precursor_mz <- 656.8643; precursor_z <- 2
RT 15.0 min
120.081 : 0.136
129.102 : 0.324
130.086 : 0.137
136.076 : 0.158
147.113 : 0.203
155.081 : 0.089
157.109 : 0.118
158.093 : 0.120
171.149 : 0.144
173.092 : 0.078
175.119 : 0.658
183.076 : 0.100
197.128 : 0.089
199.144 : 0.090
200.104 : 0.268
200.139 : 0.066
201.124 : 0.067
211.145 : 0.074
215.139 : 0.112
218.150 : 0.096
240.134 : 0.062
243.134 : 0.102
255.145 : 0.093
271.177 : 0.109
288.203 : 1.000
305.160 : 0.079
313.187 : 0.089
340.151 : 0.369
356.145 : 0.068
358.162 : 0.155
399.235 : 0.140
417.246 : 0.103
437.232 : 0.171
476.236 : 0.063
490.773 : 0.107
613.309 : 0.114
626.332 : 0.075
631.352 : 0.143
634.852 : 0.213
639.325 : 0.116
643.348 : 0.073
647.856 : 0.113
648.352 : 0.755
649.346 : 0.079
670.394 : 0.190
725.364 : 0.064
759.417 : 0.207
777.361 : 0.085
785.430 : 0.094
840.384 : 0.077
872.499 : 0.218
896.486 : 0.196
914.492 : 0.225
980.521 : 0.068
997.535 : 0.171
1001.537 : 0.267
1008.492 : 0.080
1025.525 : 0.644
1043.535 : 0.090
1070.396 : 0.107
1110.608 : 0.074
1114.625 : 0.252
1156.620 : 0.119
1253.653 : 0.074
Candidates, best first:
* RIEGLTPEEIR, probability 99%
Mods: none; Elemental formula: C56H97N17O19; Precursor mass error: -0.5 ppm; Organism: Mus musculus; Observed mass: 1311.714 Da; Order taken from the database: G4-T6, P7-E8
Fragment ions: 288.20 [y2], 648.35 [precursor-NH3++], 175.12 [y1], 1025.53 [b9], 914.49 [y8], 896.49 [b8], 670.39 [b6], 997.54 [a9], 399.24 [b3], 158.09 [y1-NH3], 1156.62 [y10], 157.11 [y1-H2O], 647.86 [precursor-H2O++], 215.14 [internal-LT], 271.18 [y2-NH3], 417.25 [y3], 243.13 [internal-IE], 1043.54 [y9], 197.13 [internal-LT-H2O], 1008.49 [b9-NH3], 356.15 [internal-PEE]

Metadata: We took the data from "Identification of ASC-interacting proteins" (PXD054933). The sample analysed here came from Mus musculus. Immunoprecipitation-mass spectrometry with an anti-ASC antibody was used to find proteins that interact with ASC during NLRP3 inflammasome stimulation. Wild-type and Asc knockout mouse bone marrow-derived macrophages were stimulated with LPS and ATP. The knockout IP serves as the background control. The sample: material: bone marrow-derived macrophages; genotype: wild type; treatment: LPS plus ATP; dose: LPS 500 ng/mL, ATP 5 mM; extract: anti-ASC immunoprecipitation. Proteolysis was carried out with trypsin. Tandem mass spectra were obtained on Q Exactive HF by means of HCD fragmentation.